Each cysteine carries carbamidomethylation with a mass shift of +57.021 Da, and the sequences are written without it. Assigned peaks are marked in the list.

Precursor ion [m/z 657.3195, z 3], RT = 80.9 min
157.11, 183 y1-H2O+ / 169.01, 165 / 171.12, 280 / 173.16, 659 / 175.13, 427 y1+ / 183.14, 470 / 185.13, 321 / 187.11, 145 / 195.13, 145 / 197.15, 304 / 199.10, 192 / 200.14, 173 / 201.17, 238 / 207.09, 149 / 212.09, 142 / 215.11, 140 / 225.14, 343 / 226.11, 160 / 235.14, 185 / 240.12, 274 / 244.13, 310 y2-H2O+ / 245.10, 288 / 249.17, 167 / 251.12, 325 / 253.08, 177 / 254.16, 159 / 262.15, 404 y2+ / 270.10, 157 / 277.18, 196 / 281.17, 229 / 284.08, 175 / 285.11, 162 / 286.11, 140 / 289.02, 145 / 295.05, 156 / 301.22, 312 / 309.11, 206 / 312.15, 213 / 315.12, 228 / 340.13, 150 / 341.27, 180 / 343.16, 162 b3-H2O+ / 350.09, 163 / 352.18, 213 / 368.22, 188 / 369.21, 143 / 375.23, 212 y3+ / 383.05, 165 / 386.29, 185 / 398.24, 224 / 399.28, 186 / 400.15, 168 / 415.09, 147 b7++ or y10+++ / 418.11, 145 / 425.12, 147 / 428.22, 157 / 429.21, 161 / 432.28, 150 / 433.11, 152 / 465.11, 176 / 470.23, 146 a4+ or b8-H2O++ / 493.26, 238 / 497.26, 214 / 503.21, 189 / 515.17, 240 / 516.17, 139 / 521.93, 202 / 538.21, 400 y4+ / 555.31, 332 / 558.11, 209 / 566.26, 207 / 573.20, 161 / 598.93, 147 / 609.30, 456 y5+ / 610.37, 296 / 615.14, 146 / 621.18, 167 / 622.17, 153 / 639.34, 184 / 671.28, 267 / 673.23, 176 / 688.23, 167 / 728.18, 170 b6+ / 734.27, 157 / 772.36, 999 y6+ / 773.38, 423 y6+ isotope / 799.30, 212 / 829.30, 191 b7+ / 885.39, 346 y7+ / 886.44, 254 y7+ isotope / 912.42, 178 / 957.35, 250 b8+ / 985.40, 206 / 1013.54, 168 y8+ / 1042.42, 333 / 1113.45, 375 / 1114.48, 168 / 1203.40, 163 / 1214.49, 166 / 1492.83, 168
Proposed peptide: LCSHDDTQKIYAYLSR, probability 0.98
Modified residues: only the fixed ones
Theoretical neutral mass: 1968.9364 Da
Mass error: +0.2 ppm
Matched intensity: 25%
Bonds covered: 10 of 15
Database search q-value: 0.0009
Species: Escherichia coli
Observed mass: 1968.937 Da

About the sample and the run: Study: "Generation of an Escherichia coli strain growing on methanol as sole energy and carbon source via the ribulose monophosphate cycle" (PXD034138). The material is from Escherichia coli. Sample conditions: material: cells. The peptides come from proteins digested with trypsin. Mass spectrometer: Orbitrap Fusion Lumos. Fragments were measured at unit resolution, so match them within 0.5 m/z.